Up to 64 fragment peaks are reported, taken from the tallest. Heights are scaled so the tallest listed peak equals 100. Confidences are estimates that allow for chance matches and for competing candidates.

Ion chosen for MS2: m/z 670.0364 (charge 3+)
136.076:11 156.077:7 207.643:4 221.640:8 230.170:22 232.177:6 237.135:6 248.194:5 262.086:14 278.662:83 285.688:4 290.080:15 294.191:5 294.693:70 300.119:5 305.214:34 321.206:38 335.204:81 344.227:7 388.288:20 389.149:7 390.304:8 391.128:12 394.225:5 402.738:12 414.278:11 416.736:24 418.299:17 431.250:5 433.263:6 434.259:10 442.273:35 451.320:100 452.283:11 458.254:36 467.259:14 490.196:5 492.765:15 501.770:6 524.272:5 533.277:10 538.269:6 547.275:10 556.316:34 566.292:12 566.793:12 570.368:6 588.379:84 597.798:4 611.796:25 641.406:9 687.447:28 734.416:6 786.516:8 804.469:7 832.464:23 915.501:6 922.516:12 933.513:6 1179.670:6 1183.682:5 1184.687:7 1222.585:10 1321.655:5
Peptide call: [TMTpro]-HNLYTC[Carbamidomethyl]EVVHK[TMTpro] (prob. 0.99)
Molecular formula: C77[13C]14H144N20[15N]4O24S
Precursor mass error: +0.8 ppm
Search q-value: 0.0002
Order taken from the database: none
Assignments:
- 451.32: y1+
- 588.38: y2+
- 294.69: y2++
- 687.45: y3+
- 344.23: y3++
- 786.52: y4+
- 442.27: b1+
- 221.64: b1++
- 556.32: b2+
- 278.66: b2++
- 335.20: b3++
- 832.46: b4+
- 416.74: b4++
- 933.51: b5+
- 467.26: b5++
- 547.28: b6++
- 1222.59: b7+
- 611.80: b7++
- 1321.66: b8+
- 570.37: y2-H2O+
- 915.50: b5-H2O+
- 458.25: b5-H2O++
- 538.27: b6-H2O++
- 414.28: a1+
- 641.41: a3+
- 804.47: a4+
- 237.14: internal VH
- 262.09: internal TC[Carbamidomethyl]
- 290.08: internal C[Carbamidomethyl]E
- 389.15: internal C[Carbamidomethyl]EV
- 391.13: internal TC[Carbamidomethyl]E
- 490.20: internal TC[Carbamidomethyl]EV
- 136.08: imm. Y
- 305.21: tag ion

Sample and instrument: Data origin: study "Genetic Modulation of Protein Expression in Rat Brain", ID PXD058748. The sample was obtained from Rattus norvegicus. Recorded for this sample: material: whole brain. Protease used: trypsin. Instrument: Orbitrap Fusion, HCD.